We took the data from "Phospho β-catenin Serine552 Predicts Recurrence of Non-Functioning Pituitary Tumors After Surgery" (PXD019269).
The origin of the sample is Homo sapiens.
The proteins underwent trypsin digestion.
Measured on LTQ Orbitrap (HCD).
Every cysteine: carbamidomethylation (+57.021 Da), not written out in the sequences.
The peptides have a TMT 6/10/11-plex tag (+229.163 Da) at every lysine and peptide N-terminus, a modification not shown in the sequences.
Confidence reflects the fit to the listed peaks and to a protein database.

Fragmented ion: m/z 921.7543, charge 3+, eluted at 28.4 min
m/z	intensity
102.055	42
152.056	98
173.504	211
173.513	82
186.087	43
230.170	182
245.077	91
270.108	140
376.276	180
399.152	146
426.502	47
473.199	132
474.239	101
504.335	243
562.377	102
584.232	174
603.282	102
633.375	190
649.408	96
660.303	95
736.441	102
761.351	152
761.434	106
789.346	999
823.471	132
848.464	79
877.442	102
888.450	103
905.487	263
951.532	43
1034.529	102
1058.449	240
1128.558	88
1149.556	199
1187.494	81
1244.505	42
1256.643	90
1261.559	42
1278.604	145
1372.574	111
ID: EDEGEPGDEGQLEDEGSQEKQ, 99%
Mods: only the fixed ones
Elemental formula: C106[13C]8H177N27[15N]2O50
Precursor mass error: +0.1 ppm
Bonds covered: 16 of 20
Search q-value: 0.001
Protein: Transcription elongation factor A protein-like 3 (TCEAL3, Q969E4)
Location: 49-69
Protein's organism: Homo sapiens
Precursor neutral mass: 2762.241 Da
Order not shown by the fragments: E1-D2, P6-D8, K20-Q21
What each peak is: 102.06 is E immonium | 186.09 is int. GQ | 230.17 is whole tag | 245.08 is int. DE | 270.11 is int. PGD | 399.15 is int. EPGD | 474.24 is b2 | 504.34 is y2 | 584.23 is int. PGDEGQ | 603.28 is b3 | 633.38 is y3 | 660.30 is b4 | 761.35 is a5 | 761.43 is y4 | 789.35 is b5 | 848.46 is y5 | 905.49 is y6 | 1034.53 is y7 | 1058.45 is b8 | 1149.56 is y8 | 1187.49 is b9 | 1244.51 is b10 | 1278.60 is y9 | 1372.57 is b11